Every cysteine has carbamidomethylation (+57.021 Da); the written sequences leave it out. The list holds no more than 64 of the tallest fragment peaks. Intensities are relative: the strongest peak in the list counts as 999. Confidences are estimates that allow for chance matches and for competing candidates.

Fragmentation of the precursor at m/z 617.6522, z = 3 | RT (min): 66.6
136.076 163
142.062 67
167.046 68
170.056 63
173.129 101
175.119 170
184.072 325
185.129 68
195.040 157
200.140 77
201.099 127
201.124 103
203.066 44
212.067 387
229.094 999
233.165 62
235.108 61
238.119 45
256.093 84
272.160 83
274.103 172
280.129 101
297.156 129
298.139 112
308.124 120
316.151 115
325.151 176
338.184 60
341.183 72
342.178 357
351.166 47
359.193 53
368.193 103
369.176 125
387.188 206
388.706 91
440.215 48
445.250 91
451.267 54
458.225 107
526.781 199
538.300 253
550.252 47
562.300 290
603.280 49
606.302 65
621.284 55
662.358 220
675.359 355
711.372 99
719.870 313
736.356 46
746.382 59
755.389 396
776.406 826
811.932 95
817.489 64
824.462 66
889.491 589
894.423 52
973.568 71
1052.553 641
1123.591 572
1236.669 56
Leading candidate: NNLADSLAYITHSYLR
Conf.: almost certain
Runners-up: n/a
Theoretical neutral mass: 1849.9323 Da
Precursor error: +1.4 ppm
Cleavages seen: 13 of 15
Source protein: Regulatory protein RecX (GPY51_20635, A0A6L9JU29)
Protein positions: 346-361
Taxon: Photorhabdus laumondii
Order not fixed by the main ion series: Y14-L15
Peak identities: 175.119 y1 | 451.267 y3 | 538.300 y4 | 675.359 y5 | 338.184 y5++ | 776.406 y6 | 388.706 y6++ | 889.491 y7 | 445.250 y7++ | 1052.553 y8 | 526.781 y8++ | 1123.591 y9 | 562.300 y9++ | 1236.669 y10 | 662.358 y11++ | 719.870 y12++ | 755.389 y13++ | 811.932 y14++ | 229.094 b2 | 342.178 b3 | 746.382 y13-H2O++ | 212.067 b2-NH3 | 325.151 b3-NH3 | 201.099 a2 | 173.129 int SL-CO | 185.129 int LA | 201.124 int SL | 203.066 int DS | 235.108 int AY | 256.093 int ADS-H2O | 272.160 int SLA | 274.103 int ADS | 298.139 int DSL-H2O | 316.151 int DSL | 387.188 int LADS | 136.076 imm Y

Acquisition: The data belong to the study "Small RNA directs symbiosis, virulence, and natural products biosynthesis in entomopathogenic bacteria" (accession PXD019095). Sample: Photorhabdus laumondii. The peptides come from proteins digested with trypsin. MS instrument: Q Exactive.